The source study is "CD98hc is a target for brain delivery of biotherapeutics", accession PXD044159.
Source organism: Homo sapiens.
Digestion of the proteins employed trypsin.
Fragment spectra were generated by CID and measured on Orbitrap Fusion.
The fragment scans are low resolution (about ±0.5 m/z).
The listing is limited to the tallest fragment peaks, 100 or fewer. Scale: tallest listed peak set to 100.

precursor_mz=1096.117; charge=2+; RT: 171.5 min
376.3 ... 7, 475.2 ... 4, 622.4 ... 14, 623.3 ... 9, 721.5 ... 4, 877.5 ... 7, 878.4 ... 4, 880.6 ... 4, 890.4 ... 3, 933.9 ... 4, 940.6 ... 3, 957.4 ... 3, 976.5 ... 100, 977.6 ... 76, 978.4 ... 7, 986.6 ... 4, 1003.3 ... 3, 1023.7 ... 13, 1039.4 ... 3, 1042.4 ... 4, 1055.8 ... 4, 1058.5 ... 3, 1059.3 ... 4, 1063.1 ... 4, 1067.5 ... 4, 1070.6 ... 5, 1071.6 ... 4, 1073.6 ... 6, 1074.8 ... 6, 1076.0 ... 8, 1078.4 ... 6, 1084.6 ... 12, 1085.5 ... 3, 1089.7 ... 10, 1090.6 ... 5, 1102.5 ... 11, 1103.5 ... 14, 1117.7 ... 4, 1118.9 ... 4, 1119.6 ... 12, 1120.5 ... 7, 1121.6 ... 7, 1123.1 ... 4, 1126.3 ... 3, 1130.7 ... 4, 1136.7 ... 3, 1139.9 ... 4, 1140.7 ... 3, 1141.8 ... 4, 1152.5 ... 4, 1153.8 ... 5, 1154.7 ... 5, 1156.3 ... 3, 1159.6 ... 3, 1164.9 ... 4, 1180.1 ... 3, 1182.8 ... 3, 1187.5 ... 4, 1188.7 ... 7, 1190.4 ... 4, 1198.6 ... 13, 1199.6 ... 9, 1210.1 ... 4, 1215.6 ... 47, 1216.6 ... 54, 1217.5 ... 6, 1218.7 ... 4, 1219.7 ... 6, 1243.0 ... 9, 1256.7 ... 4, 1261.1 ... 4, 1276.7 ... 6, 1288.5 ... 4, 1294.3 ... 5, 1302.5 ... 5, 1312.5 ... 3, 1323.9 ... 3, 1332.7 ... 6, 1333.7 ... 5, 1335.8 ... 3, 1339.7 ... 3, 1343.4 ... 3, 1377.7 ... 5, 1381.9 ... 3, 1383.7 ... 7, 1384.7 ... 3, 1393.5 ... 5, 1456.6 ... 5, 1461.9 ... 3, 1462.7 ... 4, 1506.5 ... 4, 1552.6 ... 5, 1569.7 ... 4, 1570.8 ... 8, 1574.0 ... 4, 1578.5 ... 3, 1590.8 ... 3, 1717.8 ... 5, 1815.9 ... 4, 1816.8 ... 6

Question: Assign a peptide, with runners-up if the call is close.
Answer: VLIFQEENEIPASVFVK[+229.1629] (very high)

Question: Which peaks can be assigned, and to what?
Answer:
y_1+: 376.3
y_3+: 622.4
y_4+: 721.5
y_7+: 976.5
y_7+ isotope: 977.6
b_9-H2O+: 1084.6
y_8+: 1089.7
y_8+ isotope: 1090.6
b_9+: 1102.5
b_10-NH3+: 1198.6
b_10-NH3+ isotope: 1199.6
b_10+: 1215.6
y_10+: 1332.7
y_10+ isotope: 1333.7
b_12+: 1383.7
b_12+ isotope: 1384.7
y_11+: 1461.9
y_12+: 1590.8
b_16+: 1815.9